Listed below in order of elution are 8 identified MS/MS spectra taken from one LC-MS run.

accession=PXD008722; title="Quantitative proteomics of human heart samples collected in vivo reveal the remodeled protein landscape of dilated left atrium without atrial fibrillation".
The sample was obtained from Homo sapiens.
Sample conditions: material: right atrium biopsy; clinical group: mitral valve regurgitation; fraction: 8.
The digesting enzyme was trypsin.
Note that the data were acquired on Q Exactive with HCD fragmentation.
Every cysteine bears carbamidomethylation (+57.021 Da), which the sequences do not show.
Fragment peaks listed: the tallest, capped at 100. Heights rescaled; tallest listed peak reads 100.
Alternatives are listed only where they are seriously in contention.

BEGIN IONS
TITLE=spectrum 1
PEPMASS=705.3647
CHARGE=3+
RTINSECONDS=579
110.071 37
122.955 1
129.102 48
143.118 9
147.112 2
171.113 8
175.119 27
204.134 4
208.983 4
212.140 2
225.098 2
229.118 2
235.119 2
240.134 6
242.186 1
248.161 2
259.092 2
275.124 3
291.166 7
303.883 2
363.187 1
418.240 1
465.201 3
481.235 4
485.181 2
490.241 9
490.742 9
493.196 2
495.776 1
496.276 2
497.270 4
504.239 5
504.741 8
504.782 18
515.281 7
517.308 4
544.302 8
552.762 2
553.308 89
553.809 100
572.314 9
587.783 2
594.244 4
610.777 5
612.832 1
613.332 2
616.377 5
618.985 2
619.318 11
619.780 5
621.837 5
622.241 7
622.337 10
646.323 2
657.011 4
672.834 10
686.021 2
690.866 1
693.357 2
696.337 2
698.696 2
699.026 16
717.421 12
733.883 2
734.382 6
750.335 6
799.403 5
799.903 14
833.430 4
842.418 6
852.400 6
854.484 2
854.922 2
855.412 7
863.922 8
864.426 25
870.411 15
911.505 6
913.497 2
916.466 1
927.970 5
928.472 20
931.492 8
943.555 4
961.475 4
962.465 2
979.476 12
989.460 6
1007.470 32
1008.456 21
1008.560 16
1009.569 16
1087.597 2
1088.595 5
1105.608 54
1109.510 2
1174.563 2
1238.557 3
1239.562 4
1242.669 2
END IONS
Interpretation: GSIKEMSHHPPGHTVVKDR as its M+2 isotope
Match probability: 99%
Mods: none
What each peak is: 175.119 (y1), 418.240 (y3), 517.308 (y4), 616.377 (y5), 717.421 (y6), 854.484 (y7), 911.505 (y8), 1008.560 (y9), 504.782 (y9^2+), 1105.608 (y10), 553.308 (y10^2+), 1242.669 (y11), 621.837 (y11^2+), 733.883 (y13^2+), 799.403 (y14^2+), 863.922 (y15^2+), 927.970 (y16^2+), 618.985 (y16^3+), 515.281 (b5), 646.323 (b6), 870.411 (b8), 1007.470 (b9), 504.239 (b9^2+), 552.762 (b10^2+), 495.776 (y9-H2O^2+), 1087.597 (y10-H2O), 544.302 (y10-H2O^2+), 612.832 (y11-H2O^2+), 854.922 (y15-H2O^2+), 855.412 (y15-NH3^2+), 240.134 (b3-H2O), 497.270 (b5-H2O), 852.400 (b8-H2O), 989.460 (b9-H2O), 842.418 (a8), 979.476 (a9), 698.696 (prec-H2O^3+), 699.026 (prec-NH3^3+), 225.098 (int SH), 235.119 (int HP), 242.186 (int IK), 275.124 (int HH), 485.181 (int EMSH), 490.241 (int PPGHT), 493.196 (int MSHH), 110.071 (immonium H), 496.276 (y9-H2O^2+ isotope), 504.741 (b9^2+ isotope), 553.809 (y10^2+ isotope), 613.332 (y11-H2O^2+ isotope), 619.318 (y16^3+ isotope), 622.337 (y11^2+ isotope), 734.382 (y13^2+ isotope), 799.903 (y14^2+ isotope), 864.426 (y15^2+ isotope), 928.472 (y16^2+ isotope), 1009.569 (y9 isotope), 1088.595 (y10-H2O isotope)

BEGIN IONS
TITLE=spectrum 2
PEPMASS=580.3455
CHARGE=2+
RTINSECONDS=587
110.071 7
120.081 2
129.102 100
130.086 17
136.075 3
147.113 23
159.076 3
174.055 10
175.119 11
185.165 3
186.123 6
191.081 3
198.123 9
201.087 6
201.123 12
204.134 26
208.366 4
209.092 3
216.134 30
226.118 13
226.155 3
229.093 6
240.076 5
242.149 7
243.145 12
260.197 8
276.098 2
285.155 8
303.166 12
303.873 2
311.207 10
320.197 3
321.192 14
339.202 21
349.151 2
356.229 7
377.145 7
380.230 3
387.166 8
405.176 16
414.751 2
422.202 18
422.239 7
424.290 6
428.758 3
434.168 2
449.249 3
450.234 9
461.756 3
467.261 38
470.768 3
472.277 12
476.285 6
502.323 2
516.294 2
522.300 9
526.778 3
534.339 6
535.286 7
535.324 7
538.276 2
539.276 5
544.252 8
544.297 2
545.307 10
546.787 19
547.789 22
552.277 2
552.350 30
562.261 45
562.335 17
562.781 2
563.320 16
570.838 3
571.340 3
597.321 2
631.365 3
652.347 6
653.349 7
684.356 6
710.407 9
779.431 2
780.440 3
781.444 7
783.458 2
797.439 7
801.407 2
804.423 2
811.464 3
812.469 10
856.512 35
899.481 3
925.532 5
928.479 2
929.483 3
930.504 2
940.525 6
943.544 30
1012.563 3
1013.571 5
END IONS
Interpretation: SKSPKEELLK as its M+1 isotope
Match probability: 90%
Mods: none
What each peak is: 147.113 (y1), 260.197 (y2), 502.323 (y4), 631.365 (y5), 380.230 (y6^2+), 856.512 (y7), 428.758 (y7^2+), 943.544 (y8), 472.277 (y8^2+), 216.134 (b2), 303.166 (b3), 899.481 (b8), 1012.563 (b9), 129.102 (y1-H2O), 130.086 (y1-NH3), 925.532 (y8-H2O), 198.123 (b2-H2O), 285.155 (b3-H2O), 570.838 (prec-H2O^2+), 597.321 (int PKEEL), 710.407 (int PKEELL), 571.340 (prec-H2O^2+ isotope), 1013.571 (b9 isotope)

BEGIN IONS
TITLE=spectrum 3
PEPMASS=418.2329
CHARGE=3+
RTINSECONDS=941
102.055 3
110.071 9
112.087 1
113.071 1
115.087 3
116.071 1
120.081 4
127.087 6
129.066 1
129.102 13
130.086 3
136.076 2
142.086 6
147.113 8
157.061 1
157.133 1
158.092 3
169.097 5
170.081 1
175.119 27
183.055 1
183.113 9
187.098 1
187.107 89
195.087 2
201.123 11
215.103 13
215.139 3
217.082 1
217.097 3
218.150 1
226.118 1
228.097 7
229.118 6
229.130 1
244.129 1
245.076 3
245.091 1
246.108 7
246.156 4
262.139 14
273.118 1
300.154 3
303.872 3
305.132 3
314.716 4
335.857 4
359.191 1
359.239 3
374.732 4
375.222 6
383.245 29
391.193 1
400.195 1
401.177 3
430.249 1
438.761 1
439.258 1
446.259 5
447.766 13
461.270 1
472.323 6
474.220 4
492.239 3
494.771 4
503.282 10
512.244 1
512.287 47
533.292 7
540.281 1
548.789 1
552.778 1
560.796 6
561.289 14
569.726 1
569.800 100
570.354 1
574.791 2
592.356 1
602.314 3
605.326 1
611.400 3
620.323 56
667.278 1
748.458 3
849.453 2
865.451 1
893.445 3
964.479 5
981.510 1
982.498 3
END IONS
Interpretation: LDEEHRLIAR as its M+1 isotope
Match probability: 99%
Mods: none
What each peak is: 175.119 (y1), 246.156 (y2), 359.239 (y3), 472.323 (y4), 314.716 (y5^2+), 383.245 (y6^2+), 447.766 (y7^2+), 512.287 (y8^2+), 569.800 (y9^2+), 229.118 (b2), 893.445 (b7), 158.092 (y1-NH3), 229.130 (y2-NH3), 611.400 (y5-NH3), 748.458 (y6-NH3), 374.732 (y6-NH3^2+), 438.761 (y7-H2O^2+), 439.258 (y7-NH3^2+), 503.282 (y8-H2O^2+), 560.796 (y9-H2O^2+), 561.289 (y9-NH3^2+), 201.123 (a2), 865.451 (a7), 217.082 (int DE-CO), 245.076 (int DE), 102.055 (immonium E), 110.071 (immonium H), 112.087 (immonium R-NH3)

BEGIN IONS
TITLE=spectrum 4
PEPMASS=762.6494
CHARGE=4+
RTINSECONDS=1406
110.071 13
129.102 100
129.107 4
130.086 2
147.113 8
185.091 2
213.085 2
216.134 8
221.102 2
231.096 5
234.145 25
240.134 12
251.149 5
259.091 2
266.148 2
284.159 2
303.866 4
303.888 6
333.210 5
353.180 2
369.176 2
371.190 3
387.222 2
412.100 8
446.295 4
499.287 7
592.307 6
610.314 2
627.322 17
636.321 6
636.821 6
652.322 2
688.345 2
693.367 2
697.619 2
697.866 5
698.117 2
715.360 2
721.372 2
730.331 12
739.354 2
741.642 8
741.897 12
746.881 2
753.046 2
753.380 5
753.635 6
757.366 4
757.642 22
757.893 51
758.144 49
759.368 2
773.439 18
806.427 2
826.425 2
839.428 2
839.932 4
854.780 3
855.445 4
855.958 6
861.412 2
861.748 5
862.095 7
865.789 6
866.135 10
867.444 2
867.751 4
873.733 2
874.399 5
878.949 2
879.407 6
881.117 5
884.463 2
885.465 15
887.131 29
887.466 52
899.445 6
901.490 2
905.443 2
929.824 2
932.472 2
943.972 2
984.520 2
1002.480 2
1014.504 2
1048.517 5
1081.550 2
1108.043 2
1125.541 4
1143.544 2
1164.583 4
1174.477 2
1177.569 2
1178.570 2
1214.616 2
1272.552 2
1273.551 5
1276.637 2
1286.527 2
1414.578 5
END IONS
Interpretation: EEKPSVSKEEKPSVSKVEM[+15.9949]QPTELVSK as its M+2 isotope
Match probability: 99%
Mods: oxidation on M19
What each peak is: 147.113 (y1), 234.145 (y2), 333.210 (y3), 446.295 (y4), 773.439 (y7), 387.222 (y7^2+), 901.490 (y8), 1048.517 (y9), 1177.569 (y10), 1276.637 (y11), 839.428 (y15^2+), 592.307 (y16^3+), 854.780 (y23^3+), 887.131 (y24^3+), 929.824 (y25^3+), 697.619 (y25^4+), 259.091 (b2), 757.366 (b7), 885.465 (b8), 1014.504 (b9), 1143.544 (b10), 636.321 (b11^2+), 129.102 (y1-H2O), 130.086 (y1-NH3), 216.134 (y2-H2O), 884.463 (y8-NH3), 878.949 (y16-H2O^2+), 369.176 (b3-H2O), 185.091 (b3-H2O^2+), 652.322 (b6-H2O), 739.354 (b7-H2O), 867.444 (b8-H2O), 1125.541 (b10-H2O), 627.322 (b11-H2O^2+), 231.096 (a2), 757.642 (prec-H2O^4+), 757.893 (prec-NH3^4+), 266.148 (int PSV-H2O), 284.159 (int PSV), 371.190 (int PSVS), 499.287 (int PSVSK), 636.821 (b11^2+ isotope), 697.866 (y25^4+ isotope), 698.117 (y25^4+ 2nd isotope), 758.144 (prec-NH3^4+ isotope), 839.932 (y15^2+ isotope), 887.466 (y24^3+ isotope), 1178.570 (y10 isotope)

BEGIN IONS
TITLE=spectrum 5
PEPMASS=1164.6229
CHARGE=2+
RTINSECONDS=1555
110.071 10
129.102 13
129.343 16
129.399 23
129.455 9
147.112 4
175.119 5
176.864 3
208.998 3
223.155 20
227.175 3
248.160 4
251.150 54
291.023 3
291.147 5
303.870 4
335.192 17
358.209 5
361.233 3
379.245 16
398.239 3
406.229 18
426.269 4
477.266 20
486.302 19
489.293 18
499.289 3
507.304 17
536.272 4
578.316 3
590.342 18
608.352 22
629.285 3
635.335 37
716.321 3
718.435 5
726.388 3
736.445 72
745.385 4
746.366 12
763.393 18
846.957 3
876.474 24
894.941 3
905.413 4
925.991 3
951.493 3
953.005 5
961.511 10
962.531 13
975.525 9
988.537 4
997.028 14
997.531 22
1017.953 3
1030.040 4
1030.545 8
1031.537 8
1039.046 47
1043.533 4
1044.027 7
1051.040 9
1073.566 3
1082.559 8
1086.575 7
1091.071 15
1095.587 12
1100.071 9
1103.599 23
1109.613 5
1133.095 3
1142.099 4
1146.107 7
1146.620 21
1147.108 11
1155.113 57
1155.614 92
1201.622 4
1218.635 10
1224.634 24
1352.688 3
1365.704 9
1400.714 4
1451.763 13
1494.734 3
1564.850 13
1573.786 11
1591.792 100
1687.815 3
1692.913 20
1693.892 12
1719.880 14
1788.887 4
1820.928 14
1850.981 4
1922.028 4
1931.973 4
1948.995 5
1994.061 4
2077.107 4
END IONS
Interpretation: HLKQTKPEFDQVLQGTAASTK as its M+1 isotope
Match probability: 99%
Mods: none
What each peak is: 147.112 (y1), 248.160 (y2), 335.192 (y3), 406.229 (y4), 477.266 (y5), 578.316 (y6), 635.335 (y7), 763.393 (y8), 876.474 (y9), 1103.599 (y11), 1218.635 (y12), 1365.704 (y13), 1494.734 (y14), 1591.792 (y15), 1719.880 (y16), 1820.928 (y17), 1948.995 (y18), 2077.107 (y19), 1039.046 (y19^2+), 1095.587 (y20^2+), 251.150 (b2), 379.245 (b3), 507.304 (b4), 608.352 (b5), 736.445 (b6), 962.531 (b8), 1109.613 (b9), 1224.634 (b10), 1352.688 (b11), 1451.763 (b12), 726.388 (b12^2+), 1564.850 (b13), 1692.913 (b14), 846.957 (b14^2+), 1850.981 (b16), 925.991 (b16^2+), 1922.028 (b17), 961.511 (b17^2+), 997.028 (b18^2+), 1091.071 (b20^2+), 129.102 (y1-H2O), 745.385 (y8-H2O), 746.366 (y8-NH3), 1086.575 (y11-NH3), 1573.786 (y15-H2O), 1931.973 (y18-NH3), 1030.040 (y19-H2O^2+), 1030.545 (y19-NH3^2+), 361.233 (b3-H2O), 489.293 (b4-H2O), 590.342 (b5-H2O), 718.435 (b6-H2O), 953.005 (b17-NH3^2+), 1031.537 (b19-H2O^2+), 1082.559 (b20-NH3^2+), 223.155 (a2), 1155.113 (prec-H2O^2+), 1155.614 (prec-NH3^2+), 358.209 (int KQT), 398.239 (int VLQG), 486.302 (int KQTK), 716.321 (int PEFDQV), 110.071 (immonium H), 997.531 (b18^2+ isotope)

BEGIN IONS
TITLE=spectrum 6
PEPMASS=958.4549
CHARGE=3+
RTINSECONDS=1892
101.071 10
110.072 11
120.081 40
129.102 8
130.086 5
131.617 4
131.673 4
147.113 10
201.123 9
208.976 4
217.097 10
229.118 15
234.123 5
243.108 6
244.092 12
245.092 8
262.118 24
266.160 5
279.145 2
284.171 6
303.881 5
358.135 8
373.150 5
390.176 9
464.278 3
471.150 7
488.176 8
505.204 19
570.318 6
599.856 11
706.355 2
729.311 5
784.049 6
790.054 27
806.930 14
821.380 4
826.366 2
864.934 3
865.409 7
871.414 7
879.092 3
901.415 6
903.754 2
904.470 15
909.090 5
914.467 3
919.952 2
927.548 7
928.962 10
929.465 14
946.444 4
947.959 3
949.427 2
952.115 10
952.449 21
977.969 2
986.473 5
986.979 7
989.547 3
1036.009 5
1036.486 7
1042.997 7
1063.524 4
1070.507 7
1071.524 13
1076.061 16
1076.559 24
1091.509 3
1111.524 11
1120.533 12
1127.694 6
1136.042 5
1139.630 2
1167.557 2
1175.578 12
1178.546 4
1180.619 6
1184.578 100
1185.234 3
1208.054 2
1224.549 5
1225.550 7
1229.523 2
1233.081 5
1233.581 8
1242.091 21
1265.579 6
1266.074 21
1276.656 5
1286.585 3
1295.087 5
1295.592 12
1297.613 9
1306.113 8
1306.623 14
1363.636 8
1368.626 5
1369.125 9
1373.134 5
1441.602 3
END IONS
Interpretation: FNQDPEAVDEDRSTEPDRLQVFHK as its M+1 isotope
Match probability: 99%
Mods: none
What each peak is: 147.113 (y1), 284.171 (y2), 927.548 (y7), 464.278 (y7^2+), 1139.630 (y9), 570.318 (y9^2+), 806.930 (y13^2+), 928.962 (y15^2+), 986.473 (y16^2+), 1036.009 (y17^2+), 1071.524 (y18^2+), 1136.042 (y19^2+), 1184.578 (y20^2+), 1242.091 (y21^2+), 1306.113 (y22^2+), 909.090 (y23^3+), 262.118 (b2), 390.176 (b3), 505.204 (b4), 1295.087 (b22^2+), 1363.636 (b23^2+), 129.102 (y1-H2O), 130.086 (y1-NH3), 266.160 (y2-H2O), 919.952 (y15-H2O^2+), 977.969 (y16-NH3^2+), 1175.578 (y20-H2O^2+), 1233.081 (y21-H2O^2+), 1233.581 (y21-NH3^2+), 1297.613 (y22-NH3^2+), 245.092 (b2-NH3), 373.150 (b3-NH3), 488.176 (b4-NH3), 1286.585 (b22-NH3^2+), 234.123 (a2), 952.115 (prec-H2O^3+), 952.449 (prec-NH3^3+), 243.108 (int NQ), 244.092 (int QD), 358.135 (int NQD), 101.071 (immonium Q), 110.072 (immonium H), 120.081 (immonium F), 929.465 (y15^2+ isotope), 986.979 (y16^2+ isotope), 1295.592 (b22^2+ isotope), 1306.623 (y22^2+ isotope)

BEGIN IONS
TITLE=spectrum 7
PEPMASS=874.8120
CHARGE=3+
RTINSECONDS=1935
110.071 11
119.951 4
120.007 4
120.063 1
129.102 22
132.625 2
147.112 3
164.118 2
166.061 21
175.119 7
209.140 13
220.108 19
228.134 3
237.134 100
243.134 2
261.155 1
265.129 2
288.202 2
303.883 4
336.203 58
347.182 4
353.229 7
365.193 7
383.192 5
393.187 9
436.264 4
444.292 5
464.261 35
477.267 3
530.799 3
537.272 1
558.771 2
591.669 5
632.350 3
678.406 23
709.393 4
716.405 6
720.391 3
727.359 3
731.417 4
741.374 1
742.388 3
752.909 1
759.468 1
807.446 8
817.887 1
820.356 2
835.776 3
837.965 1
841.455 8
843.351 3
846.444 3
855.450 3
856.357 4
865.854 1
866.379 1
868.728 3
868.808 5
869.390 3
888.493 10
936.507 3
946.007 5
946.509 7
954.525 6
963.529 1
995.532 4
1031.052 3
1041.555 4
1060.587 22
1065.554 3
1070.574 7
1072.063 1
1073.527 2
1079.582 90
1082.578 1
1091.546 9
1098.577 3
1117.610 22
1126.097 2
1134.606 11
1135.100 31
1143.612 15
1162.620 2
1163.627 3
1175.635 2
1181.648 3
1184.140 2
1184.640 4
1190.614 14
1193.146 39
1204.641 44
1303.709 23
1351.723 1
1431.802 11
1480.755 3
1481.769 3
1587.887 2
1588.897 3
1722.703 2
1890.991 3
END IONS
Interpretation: VHVQPAVDTSGVKVSGPGVEPHGVLR as its M+1 isotope
Match probability: 99%
Mods: none
What each peak is: 175.119 (y1), 288.202 (y2), 444.292 (y4), 678.406 (y6), 807.446 (y7), 963.529 (y9), 1060.587 (y10), 530.799 (y10^2+), 1117.610 (y11), 1204.641 (y12), 1303.709 (y13), 1431.802 (y14), 716.405 (y14^2+), 1587.887 (y16), 837.965 (y17^2+), 888.493 (y18^2+), 1890.991 (y19), 946.007 (y19^2+), 995.532 (y20^2+), 1031.052 (y21^2+), 1079.582 (y22^2+), 1143.612 (y23^2+), 1193.146 (y24^2+), 841.455 (y25^3+), 237.134 (b2), 336.203 (b3), 464.261 (b4), 632.350 (b6), 731.417 (b7), 846.444 (b8), 1091.546 (b11), 1190.614 (b12), 709.393 (b14^2+), 752.909 (b15^2+), 946.509 (y9-NH3), 1070.574 (y22-H2O^2+), 1134.606 (y23-H2O^2+), 1135.100 (y23-NH3^2+), 1184.140 (y24-H2O^2+), 1184.640 (y24-NH3^2+), 1073.527 (b11-H2O), 537.272 (b11-H2O^2+), 209.140 (a2), 436.264 (a4), 1162.620 (a12), 868.808 (prec-NH3^3+), 228.134 (int VQ), 365.193 (int HVQ), 383.192 (int PAVD), 110.071 (immonium H), 1163.627 (a12 isotope), 1588.897 (y16 isotope)

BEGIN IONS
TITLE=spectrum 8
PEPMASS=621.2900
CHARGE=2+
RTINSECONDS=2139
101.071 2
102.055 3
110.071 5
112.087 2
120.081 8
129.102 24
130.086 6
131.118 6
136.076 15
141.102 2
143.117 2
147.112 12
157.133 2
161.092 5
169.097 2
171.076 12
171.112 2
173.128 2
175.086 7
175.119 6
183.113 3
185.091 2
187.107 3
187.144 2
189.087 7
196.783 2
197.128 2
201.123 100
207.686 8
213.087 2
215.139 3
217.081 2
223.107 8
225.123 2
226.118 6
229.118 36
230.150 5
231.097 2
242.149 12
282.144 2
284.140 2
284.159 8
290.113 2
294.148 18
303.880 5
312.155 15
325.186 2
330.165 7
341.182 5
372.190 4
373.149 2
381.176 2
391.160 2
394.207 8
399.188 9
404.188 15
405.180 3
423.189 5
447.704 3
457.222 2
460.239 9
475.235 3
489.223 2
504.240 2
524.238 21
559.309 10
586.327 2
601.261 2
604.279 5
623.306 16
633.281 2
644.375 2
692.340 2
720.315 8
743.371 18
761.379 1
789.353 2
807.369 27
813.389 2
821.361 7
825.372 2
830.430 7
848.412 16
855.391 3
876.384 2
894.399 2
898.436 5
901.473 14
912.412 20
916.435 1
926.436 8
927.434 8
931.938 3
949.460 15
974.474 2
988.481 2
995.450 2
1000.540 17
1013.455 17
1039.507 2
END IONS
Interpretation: DLTSW[+15.9949]VTEM[+15.9949]K
Match probability: 90%
Mods: oxidation on W5 and oxidation on M9
What each peak is: 147.112 (y1), 294.148 (y2), 423.189 (y3), 524.238 (y4), 623.306 (y5), 312.155 (y5^2+), 825.372 (y6), 912.412 (y7), 1013.455 (y8), 229.118 (b2), 330.165 (b3), 129.102 (y1-H2O), 130.086 (y1-NH3), 230.150 (y2-CH4SO), 405.180 (y3-H2O), 460.239 (y4-CH4SO), 559.309 (y5-CH4SO), 761.379 (y6-CH4SO), 807.369 (y6-H2O), 404.188 (y6-H2O^2+), 848.412 (y7-CH4SO), 894.399 (y7-H2O), 447.704 (y7-H2O^2+), 949.460 (y8-CH4SO), 995.450 (y8-H2O), 399.188 (b4-H2O), 601.261 (b5-H2O), 201.123 (a2), 161.092 (int TS-CO), 171.076 (int TS-H2O), 187.144 (int LT-CO), 189.087 (int TS), 197.128 (int LT-H2O), 213.087 (int TE-H2O), 215.139 (int LT), 231.097 (int TE), 290.113 (int SW[+15.9949]), 373.149 (int TSW[+15.9949]-H2O), 391.160 (int TSW[+15.9949]), 102.055 (immonium E)